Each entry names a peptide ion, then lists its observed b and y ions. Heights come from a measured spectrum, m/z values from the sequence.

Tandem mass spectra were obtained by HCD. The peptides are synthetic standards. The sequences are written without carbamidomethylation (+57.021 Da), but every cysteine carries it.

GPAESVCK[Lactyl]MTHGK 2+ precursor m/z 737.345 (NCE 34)
* 147.113	48 = y1+
* 155.081	100 = b2+
* 204.134	25 = y2+
* 226.119	88 = b3+
* 341.193	50 = y3+
* 442.241	40 = y4+
* 573.281	44 = y5+
* 773.397	28 = y6+

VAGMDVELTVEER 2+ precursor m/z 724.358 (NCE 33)
* 171.113	26 = b2+
* 175.119	26 = y1+
* 228.134	60 = b3+
* 304.162	20 = y2+
* 433.204	11 = y3+
* 474.202	14 = b5+
* 532.273	14 = y4+
* 545.275	2 = y9++
* 573.270	10 = b6+
* 633.320	41 = y5+
* 702.313	2 = b7+
* 746.404	54 = y6+
* 875.447	100 = y7+
* 974.515	60 = y8+
* 1089.542	85 = y9+
* 1220.583	11 = y10+
* 1277.604	69 = y11+
* 1348.641	16 = y12+

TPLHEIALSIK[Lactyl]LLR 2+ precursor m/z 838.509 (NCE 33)
* 175.119	23 = y1+
* 199.108	15 = b2+
* 288.203	7 = y2+
* 312.192	7 = b3+
* 401.287	4 = y3+
* 449.251	25 = b4+
* 578.293	32 = b5+
* 601.403	6 = y4+
* 682.917	49 = y11++
* 691.377	10 = b6+
* 714.487	9 = y5+
* 739.459	4 = y12++
* 762.414	11 = b7+
* 787.985	8 = y13++
* 801.519	23 = y6+
* 875.499	6 = b8+
* 914.603	36 = y7+
* 985.640	78 = y8+
* 1098.724	83 = y9+
* 1227.767	100 = y10+
* 1364.826	40 = y11+
* 1477.910	20 = y12+

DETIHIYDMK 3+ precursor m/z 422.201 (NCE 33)
* 147.113	77 = y1+
* 245.077	13 = b2+
* 278.153	100 = y2+
* 393.180	14 = y3+
* 403.697	26 = y6++
* 556.244	31 = y4+
* 669.328	24 = y5+
* 806.387	19 = y6+